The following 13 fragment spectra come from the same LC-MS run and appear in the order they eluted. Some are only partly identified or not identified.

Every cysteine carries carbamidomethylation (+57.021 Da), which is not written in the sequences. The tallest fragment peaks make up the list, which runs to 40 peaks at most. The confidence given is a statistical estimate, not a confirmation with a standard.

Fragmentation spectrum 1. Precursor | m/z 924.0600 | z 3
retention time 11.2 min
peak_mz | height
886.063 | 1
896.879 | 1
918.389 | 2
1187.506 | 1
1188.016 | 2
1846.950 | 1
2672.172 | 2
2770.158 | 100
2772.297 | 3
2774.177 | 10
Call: TKS(ph)PPASSAASADQHSQSGSSSDNTER 0.45; alternatively T(ph)KSPPASSAASADQHSQSGSSSDNTER 0.05
Same sequence; the site is what is uncertain.
Ions assigned (top candidate):
- y17(2+), 896.879
- precursor-17(3+), 918.389
- y24(2+), 1187.506
- y24(2+)+i, 1188.016
- precursor, 2770.158

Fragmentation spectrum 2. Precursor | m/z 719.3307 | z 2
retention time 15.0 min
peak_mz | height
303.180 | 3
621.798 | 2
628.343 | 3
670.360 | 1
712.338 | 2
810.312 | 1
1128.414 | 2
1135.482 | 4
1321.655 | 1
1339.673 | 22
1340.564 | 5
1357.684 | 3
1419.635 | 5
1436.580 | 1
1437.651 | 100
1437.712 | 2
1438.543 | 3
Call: ASSSGPRS(ph)PLDQR 0.35; alternatively ASS(ph)SGPRSPLDQR 0.10; alternatively ASSS(ph)GPRSPLDQR 0.10; alternatively AS(ph)SSGPRSPLDQR 0.05
Same sequence; the site is what is uncertain.
Ions assigned (top candidate):
- y2, 303.180
- y5, 628.343
- b8-98, 712.338
- b8, 810.312
- b11, 1135.482
- precursor, 1437.651

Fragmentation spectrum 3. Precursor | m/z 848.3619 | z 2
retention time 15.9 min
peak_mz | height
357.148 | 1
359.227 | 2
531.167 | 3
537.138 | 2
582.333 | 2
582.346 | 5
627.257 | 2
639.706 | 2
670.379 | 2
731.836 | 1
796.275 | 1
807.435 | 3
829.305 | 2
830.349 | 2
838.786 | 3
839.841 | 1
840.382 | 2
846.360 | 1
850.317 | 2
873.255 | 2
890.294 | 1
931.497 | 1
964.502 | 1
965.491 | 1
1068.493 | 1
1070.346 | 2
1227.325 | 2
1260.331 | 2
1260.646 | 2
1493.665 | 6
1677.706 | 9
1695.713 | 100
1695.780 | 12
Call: SDATNY(ph)ASHSPPVNR 0.70; alternatively SDAT(ph)NYASHSPPVNR 0.10; alternatively S(ph)DATNYASHSPPVNR 0.05
Same sequence; the site is what is uncertain.
From protein: AMSH-like protease (STAMBPL1, Q96FJ0) | Species: Homo sapiens
Ions assigned (top candidate):
- b4-18, 357.148
- y5, 582.333
- precursor-17(2+), 839.841
- b8-17, 873.255
- b8, 890.294
- y9, 964.502
- y13, 1493.665
- precursor, 1695.713

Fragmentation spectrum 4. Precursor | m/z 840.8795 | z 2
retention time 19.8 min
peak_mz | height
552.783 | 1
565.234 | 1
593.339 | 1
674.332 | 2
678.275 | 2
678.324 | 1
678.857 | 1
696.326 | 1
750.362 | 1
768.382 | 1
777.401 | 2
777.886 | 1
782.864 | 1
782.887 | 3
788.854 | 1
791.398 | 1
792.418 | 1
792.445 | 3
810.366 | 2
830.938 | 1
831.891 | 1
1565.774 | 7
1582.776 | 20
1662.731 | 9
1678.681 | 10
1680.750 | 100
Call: NIVQHTTDS(ph)SLEEK 0.25; alternatively NIVQHTTDSS(ph)LEEK 0.25; alternatively NIVQHT(ph)TDSSLEEK 0.05; alternatively NIVQHTT(ph)DSSLEEK 0.05
Same sequence; the site is what is uncertain.
Ions assigned (top candidate):
- y6-98, 674.332
- y12-98(2+), 678.324
- b7-17, 777.401
- precursor, 1680.750

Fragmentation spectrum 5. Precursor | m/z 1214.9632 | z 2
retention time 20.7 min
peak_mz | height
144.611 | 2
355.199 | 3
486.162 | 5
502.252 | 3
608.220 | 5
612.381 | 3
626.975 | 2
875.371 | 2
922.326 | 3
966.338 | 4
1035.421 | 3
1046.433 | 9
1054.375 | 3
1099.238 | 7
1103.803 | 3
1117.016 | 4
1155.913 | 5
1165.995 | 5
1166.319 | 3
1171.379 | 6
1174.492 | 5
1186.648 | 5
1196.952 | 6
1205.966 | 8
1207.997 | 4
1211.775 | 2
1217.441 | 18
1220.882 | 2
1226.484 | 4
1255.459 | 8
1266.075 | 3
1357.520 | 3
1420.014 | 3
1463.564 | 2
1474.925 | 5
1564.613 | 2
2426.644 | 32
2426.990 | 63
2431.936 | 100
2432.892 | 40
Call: IYY(ph)SEETSSDQGNEDEEEPK 0.50; alternatively IY(ph)YSEETSSDQGNEDEEEPK 0.40
Same sequence; the site is what is uncertain.
From protein: 1-phosphatidylinositol 4,5-bisphosphate phosphodiesterase gamma-1 (PLCG1, P19174) | Species: Homo sapiens
Ions assigned (top candidate):
- y3-18, 355.199
- y4, 502.252
- y7, 875.371
- b7, 966.338
- y9, 1046.433
- precursor-98(2+), 1165.995
- y10, 1174.492
- precursor-18(2+), 1205.966
- b10, 1255.459
- y13, 1463.564
- y14, 1564.613

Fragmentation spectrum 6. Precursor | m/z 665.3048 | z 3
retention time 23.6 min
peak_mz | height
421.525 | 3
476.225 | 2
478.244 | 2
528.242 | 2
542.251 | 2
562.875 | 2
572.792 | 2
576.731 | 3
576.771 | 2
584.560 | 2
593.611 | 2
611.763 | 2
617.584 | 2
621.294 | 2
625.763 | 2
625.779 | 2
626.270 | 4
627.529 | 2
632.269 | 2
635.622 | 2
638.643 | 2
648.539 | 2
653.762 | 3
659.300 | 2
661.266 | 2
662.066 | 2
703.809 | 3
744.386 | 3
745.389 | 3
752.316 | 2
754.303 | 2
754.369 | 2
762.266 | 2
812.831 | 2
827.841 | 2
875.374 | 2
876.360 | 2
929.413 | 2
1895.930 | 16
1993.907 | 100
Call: HLEHAPSPS(ph)DVSNAPEVK 0.30; alternatively HLEHAPS(ph)PSDVSNAPEVK 0.30
Same sequence; the site is what is uncertain.
Ions assigned (top candidate):
- b11-98(2+), 576.771
- y11(2+), 611.763
- b11(2+), 625.763
- precursor-18(3+), 659.300
- y13(2+), 703.809
- y7, 744.386
- b7-18, 754.369
- precursor, 1993.907

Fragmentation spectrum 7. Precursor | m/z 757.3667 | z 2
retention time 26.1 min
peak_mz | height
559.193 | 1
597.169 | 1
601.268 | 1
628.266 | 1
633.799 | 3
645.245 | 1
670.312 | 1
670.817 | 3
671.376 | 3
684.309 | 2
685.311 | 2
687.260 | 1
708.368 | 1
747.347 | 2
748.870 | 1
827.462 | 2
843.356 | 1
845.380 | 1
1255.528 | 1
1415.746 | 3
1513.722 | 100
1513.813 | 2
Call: PAY(ph)FQRPENALK 0.90
Mods: phosphorylation on Y3 | Theoretical neutral mass: 1512.7126 Da | Precursor error: +4.1 ppm | From protein: Eukaryotic translation initiation factor 3 subunit A (EIF3A, Q14152) | Species: Homo sapiens
Ions assigned:
- b4, 559.193
- y6, 671.376
- b11(2+), 684.309
- b5, 687.260
- precursor-98(2+), 708.368
- y7, 827.462
- b6, 843.356
- precursor, 1513.722

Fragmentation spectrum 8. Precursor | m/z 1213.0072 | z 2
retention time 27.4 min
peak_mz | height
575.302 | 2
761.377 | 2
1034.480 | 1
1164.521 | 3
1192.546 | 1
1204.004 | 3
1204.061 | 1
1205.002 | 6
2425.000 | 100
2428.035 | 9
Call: EMEHNTVCAAGTS(ph)PVGEIGEEK 0.45; alternatively EMEHNTVCAAGT(ph)SPVGEIGEEK 0.10; alternatively EMEHNT(ph)VCAAGTSPVGEIGEEK 0.05
Same sequence; the site is what is uncertain.
Ions assigned (top candidate):
- y5, 575.302
- y7, 761.377
- precursor-18(2+), 1204.004
- precursor, 2425.000

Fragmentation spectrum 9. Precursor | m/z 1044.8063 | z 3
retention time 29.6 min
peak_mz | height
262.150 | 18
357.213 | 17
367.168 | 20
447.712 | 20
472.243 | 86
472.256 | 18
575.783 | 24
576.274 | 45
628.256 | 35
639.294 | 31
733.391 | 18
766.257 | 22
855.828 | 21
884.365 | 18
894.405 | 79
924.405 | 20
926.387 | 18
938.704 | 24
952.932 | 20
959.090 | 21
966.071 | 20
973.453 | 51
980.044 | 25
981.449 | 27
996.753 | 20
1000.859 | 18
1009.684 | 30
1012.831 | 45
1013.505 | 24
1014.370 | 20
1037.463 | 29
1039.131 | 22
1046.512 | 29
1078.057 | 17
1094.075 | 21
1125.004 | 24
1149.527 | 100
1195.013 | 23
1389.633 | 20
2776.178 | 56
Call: ASVVDPSTESSPAPQEGSEQPASPASPLS(ph)SR 0.55; alternatively ASVVDPSTESSPAPQEGSEQPASPAS(ph)PLSSR 0.25; alternatively ASVVDPSTESSPAPQEGSEQPASPASPLSS(ph)R 0.10
Same sequence; the site is what is uncertain.
From protein: TBC1 domain family member 9B (TBC1D9B, Q66K14) | Species: Homo sapiens
Ions assigned (top candidate):
- y2, 262.150
- b4, 357.213
- y8(2+), 447.712
- b5, 472.243
- int. PQEGSE, 628.256
- y5, 639.294
- y8, 894.405
- y18(2+), 952.932
- b10, 973.453
- y9, 981.449
- precursor-17(3+), 1039.131
- y11, 1149.527
- y13-17, 1389.633
- y27, 2776.178

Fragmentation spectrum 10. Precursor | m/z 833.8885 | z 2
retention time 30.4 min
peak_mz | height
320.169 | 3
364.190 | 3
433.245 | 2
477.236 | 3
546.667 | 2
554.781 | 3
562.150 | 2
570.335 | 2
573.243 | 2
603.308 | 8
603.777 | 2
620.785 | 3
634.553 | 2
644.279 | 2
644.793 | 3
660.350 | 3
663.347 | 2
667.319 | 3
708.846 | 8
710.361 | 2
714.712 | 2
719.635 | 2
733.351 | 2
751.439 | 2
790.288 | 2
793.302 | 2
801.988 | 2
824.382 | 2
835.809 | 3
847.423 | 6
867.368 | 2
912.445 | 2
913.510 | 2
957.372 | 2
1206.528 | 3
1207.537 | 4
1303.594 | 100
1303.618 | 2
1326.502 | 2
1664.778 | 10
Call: SYLPPPEQPS(ph)SGSLK 0.35; alternatively SYLPPPEQPSSGS(ph)LK 0.25; alternatively SYLPPPEQPSS(ph)GSLK 0.25
Same sequence; the site is what is uncertain.
From protein: RNA-binding protein 26 (RBM26, Q5T8P6) | Species: Homo sapiens
Ions assigned (top candidate):
- b3, 364.190
- y11-98(2+), 554.781
- y12-98(2+), 603.308
- y11(2+), 603.777
- y13(2+), 708.846
- b8, 912.445
- y11, 1206.528
- y11+i, 1207.537
- y12, 1303.594

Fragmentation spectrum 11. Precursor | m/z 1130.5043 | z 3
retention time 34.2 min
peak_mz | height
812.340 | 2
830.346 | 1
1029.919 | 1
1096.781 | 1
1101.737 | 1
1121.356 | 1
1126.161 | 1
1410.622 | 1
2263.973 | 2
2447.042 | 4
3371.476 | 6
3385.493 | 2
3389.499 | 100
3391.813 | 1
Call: EAELENSGLALY(ph)DGKDGTDGETEVGEIQQNK 0.40; alternatively EAELENSGLALYDGKDGTDGET(ph)EVGEIQQNK 0.10; alternatively EAELENSGLALYDGKDGT(ph)DGETEVGEIQQNK 0.10
Same sequence; the site is what is uncertain.
Ions assigned (top candidate):
- b8-18, 812.340
- b8, 830.346
- b19(2+), 1029.919
- y22, 2447.042
- precursor, 3389.499

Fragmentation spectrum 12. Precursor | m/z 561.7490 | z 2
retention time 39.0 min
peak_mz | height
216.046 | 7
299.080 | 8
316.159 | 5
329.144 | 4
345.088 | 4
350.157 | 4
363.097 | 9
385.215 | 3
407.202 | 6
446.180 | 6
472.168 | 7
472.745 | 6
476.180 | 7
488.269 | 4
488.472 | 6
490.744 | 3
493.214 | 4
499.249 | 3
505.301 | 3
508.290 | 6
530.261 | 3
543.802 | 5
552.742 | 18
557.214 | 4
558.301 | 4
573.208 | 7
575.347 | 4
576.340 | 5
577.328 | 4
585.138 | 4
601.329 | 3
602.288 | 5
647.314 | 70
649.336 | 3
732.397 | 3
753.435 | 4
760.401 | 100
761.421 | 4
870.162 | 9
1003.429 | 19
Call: RIDFDLY(ph)T 0.98
Mods: phosphorylation on Y7 | Theoretical neutral mass: 1121.4794 Da | Precursor error: +3.6 ppm | From protein: CD2 antigen cytoplasmic tail-binding protein 2 (CD2BP2, O95400) | Species: Homo sapiens
Ions assigned:
- y2-18, 345.088
- y2, 363.097
- b3, 385.215
- y3, 476.180
- b7-18(2+), 493.214
- precursor-18(2+), 552.742
- b5, 647.314
- b6, 760.401
- b7, 1003.429

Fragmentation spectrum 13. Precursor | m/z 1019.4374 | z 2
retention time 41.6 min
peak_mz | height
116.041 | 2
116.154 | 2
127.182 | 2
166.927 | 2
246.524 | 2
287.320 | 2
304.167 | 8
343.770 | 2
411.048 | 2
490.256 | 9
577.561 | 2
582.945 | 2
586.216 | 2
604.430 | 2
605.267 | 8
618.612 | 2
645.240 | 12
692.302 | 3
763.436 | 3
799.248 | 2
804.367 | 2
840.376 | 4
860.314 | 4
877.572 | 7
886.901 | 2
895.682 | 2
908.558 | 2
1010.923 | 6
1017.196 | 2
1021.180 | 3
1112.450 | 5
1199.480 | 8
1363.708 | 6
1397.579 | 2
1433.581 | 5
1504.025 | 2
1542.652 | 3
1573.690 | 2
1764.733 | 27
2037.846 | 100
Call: WSPAYSFSSDSPLDSS(ph)PK 0.45; alternatively WSPAYSFSSDS(ph)PLDSSPK 0.20; alternatively WSPAYSFSSDSPLDS(ph)SPK 0.15
Same sequence; the site is what is uncertain.
From protein: Diacylglycerol lipase-beta (DAGLB, Q8NCG7) | Species: Homo sapiens
Ions assigned (top candidate):
- b5, 605.267
- b6, 692.302
- y10, 1112.450
- y11, 1199.480
- y13, 1433.581
- y16, 1764.733
- precursor, 2037.846

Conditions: In terms of species, the sample is from Homo sapiens. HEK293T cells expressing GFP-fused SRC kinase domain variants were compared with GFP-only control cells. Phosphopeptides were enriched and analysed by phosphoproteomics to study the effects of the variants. Recorded for this sample: strain: HEK293T; material: cell lysate; extract: TiO2 phosphopeptide enrichment. Digestion enzyme: trypsin.